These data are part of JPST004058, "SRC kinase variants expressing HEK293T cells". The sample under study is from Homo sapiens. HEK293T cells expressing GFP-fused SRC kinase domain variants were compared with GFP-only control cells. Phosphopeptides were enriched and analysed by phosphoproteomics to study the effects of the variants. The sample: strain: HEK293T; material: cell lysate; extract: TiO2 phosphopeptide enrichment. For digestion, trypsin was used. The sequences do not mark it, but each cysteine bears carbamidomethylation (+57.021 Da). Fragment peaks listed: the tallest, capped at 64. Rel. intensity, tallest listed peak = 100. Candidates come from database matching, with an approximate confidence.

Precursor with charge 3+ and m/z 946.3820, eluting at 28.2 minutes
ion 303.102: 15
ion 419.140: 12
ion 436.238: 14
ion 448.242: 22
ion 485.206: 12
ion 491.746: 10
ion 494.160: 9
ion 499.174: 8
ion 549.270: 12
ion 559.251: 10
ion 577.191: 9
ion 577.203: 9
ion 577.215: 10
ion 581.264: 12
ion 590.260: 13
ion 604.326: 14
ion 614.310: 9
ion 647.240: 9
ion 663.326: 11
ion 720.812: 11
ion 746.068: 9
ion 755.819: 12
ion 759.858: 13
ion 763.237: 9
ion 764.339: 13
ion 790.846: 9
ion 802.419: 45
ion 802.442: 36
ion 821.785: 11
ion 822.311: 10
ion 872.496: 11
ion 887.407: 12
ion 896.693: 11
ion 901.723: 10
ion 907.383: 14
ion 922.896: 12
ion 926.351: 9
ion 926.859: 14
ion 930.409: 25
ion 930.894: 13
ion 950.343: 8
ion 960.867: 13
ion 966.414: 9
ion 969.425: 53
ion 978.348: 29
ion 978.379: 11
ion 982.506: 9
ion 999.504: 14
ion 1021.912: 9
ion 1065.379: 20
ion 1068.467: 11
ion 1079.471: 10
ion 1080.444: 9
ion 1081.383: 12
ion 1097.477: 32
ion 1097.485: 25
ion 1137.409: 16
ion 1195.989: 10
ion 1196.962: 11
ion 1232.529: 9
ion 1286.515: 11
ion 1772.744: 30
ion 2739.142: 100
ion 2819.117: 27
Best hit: MGSDGESDQASGTSSDEVQS(+79.97)PTGVCLR, probability 0.90
Molecular formula: C106H174N33O52PS2; Mass error: +2.7 ppm; Explained intensity: 39%; Backbone bonds with an ion: 10 of 26; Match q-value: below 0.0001; Source protein: Cyclin-dependent kinase 17 (CDK17, Q00537); Measured neutral mass: 2836.124 Da; Residues whose order the peaks leave open: M1-E6, S7-A10, G12-S14, D16-V18, P21-T22, G23-V24, C25-R27
Interpreted peaks:
- 419.140: internal-SSDE
- 448.242: y3
- 485.206: y8^2+
- 577.191: b6
- 590.260: y10-17^2+
- 604.326: y5
- 614.310: y11-98^2+
- 720.812: y12^2+
- 755.819: y13-17^2+
- 764.339: y13^2+
- 802.419: y7
- 930.409: y17^2+
- 969.425: y8
- 978.348: b10
- 999.504: y9-98
- 1065.379: b11
- 1079.471: y9-18
- 1080.444: y9-17
- 1097.485: y9
- 1232.529: y24-98^2+
- 1772.744: y16